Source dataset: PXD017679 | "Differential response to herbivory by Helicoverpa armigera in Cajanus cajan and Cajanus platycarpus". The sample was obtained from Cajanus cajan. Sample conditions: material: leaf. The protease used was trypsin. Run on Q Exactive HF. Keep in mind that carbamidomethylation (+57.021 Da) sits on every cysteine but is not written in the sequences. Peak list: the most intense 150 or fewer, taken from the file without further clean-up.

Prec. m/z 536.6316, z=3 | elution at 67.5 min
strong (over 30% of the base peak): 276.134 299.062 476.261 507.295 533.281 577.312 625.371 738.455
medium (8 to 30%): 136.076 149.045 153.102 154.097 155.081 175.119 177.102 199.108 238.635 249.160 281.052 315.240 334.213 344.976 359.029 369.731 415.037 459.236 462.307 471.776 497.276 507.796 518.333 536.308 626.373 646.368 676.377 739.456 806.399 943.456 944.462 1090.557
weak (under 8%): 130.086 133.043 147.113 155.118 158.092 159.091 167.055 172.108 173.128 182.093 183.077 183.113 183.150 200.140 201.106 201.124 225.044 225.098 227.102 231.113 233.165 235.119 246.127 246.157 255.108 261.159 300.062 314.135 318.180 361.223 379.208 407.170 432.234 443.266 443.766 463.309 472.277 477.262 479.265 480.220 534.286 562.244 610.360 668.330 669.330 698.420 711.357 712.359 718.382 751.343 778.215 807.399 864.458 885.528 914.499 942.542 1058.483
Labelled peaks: 136.076 (immonium Y), 158.092 (y1-NH3), 175.119 (y1), 238.635 (y4++), 249.160 (a2), 314.135 (PES internal), 379.208 (y3), 459.236 (y4-NH3), 476.261 (y4), 477.262 (y4 isotope), 518.333 (b4), 577.312 (y5), 676.377 (y6), 864.458 (y8), 914.499 (b8-H2O), 1090.557 (y10)
Best hit: LYKLPESTVTPGFR
Certainty: 0.99
Mods: none
Molecular formula: C75H118N18O21
Precursor mass error: +0.7 ppm
Share of listed intensity explained: 22%
Backbone bonds with an ion: 7 of 13
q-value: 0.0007
Observed mass: 1606.873 Da
Residues whose order the peaks leave open: L1-L4, P5-E6, S7-T8, G12-F13